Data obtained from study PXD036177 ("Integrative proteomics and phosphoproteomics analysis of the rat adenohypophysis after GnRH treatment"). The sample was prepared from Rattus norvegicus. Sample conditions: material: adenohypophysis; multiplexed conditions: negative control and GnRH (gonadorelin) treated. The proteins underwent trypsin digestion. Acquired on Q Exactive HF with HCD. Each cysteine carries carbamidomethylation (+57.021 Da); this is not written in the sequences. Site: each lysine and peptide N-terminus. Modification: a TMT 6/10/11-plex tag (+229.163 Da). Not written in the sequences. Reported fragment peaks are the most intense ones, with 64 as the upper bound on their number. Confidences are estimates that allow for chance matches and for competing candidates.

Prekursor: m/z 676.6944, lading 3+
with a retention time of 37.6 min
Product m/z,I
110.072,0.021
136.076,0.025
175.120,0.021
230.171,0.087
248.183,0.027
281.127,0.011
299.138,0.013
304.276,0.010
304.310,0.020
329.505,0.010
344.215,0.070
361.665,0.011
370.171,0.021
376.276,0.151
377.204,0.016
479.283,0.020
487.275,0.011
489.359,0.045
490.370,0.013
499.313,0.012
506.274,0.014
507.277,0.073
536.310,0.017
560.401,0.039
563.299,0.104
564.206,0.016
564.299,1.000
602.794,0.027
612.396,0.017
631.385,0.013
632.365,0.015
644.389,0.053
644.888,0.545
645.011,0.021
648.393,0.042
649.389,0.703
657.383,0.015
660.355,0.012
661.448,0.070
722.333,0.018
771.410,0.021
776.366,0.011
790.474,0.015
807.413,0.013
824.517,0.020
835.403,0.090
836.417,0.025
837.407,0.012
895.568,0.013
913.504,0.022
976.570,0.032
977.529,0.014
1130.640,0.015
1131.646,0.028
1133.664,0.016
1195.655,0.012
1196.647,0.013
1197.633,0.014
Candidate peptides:
  ACM[Oxidation]GGLPSNAYTAIK, probability 0.90
Molecular formula: C82[13C]8H148N20[15N]2O26S2; Error: +1.4 ppm; Matched intensity: 30%; Backbone bonds with an ion: 6 of 14; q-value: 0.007; From protein: Cathepsin F (Ctsf, Q499S6); Protein positions: 310-324; Species: Rattus norvegicus; Precursor neutral mass: 2027.061 Da; Order not shown by the fragments: A1-L6, P7-A10
Fragment annotation: y10-H2O++ = 644.888 | y1+ = 376.276 | b6+ = 835.403 | intact tag = 230.171 | y4+ = 661.448 | y2+ = 489.359 | y3+ = 560.401 | Y immonium = 136.076 | b6-CH4SO+ = 771.410 | internal PSNA = 370.171 | y5+ = 824.517 | a6+ = 807.413 | internal PSN = 299.138 | internal PSN-H2O = 281.127